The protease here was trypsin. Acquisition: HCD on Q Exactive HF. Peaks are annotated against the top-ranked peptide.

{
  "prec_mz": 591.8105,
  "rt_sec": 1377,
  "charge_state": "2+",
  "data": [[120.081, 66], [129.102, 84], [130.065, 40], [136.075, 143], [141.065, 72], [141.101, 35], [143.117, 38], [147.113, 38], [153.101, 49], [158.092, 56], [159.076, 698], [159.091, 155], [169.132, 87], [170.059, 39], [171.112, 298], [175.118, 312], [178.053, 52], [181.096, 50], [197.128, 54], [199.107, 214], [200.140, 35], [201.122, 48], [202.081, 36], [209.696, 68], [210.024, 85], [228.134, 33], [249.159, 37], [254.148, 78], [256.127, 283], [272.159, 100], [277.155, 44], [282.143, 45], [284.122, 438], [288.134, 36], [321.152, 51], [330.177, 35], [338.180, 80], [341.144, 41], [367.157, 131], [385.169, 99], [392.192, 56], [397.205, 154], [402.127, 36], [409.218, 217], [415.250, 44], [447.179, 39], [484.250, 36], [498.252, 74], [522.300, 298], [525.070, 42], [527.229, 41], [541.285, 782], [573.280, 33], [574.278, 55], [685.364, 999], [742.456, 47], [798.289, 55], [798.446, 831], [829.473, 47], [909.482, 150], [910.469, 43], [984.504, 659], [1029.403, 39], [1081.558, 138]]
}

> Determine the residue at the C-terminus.
R, arginine.

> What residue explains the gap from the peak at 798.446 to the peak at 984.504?
Gap: 186.058 | Match: glutamate (E) with carbamidomethylation | Residue mass: 186.064

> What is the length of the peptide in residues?
The peptide has 9 residues.

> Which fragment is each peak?
y1 +R	175.118
y2 +Y	338.180
y3 +A	409.218
y4 +L	522.300
y5 +Y	685.364
y6 +I	798.446
y7 +E(cam)	984.504
y8 +P	1081.558
y8++	541.285
b2 +TP	199.107
b3 +E(cam)	385.169
b4 +I	498.252
y1-NH3	158.092
y2-NH3	321.152
y3-NH3	392.192
y7-NH3++	484.250
b2-H2O	181.096
b3-H2O	367.157
a2	171.112
int IY-CO	249.159
int PE(cam)-CO	256.127
int IY	277.155
int PE(cam)	284.122
int PE(cam)I	397.205
immonium Y	136.075

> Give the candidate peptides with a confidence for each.
TPE(cam)IYLAYR
Certainty: 90%
Competing matches: none

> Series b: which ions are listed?
b2, b3 and b4.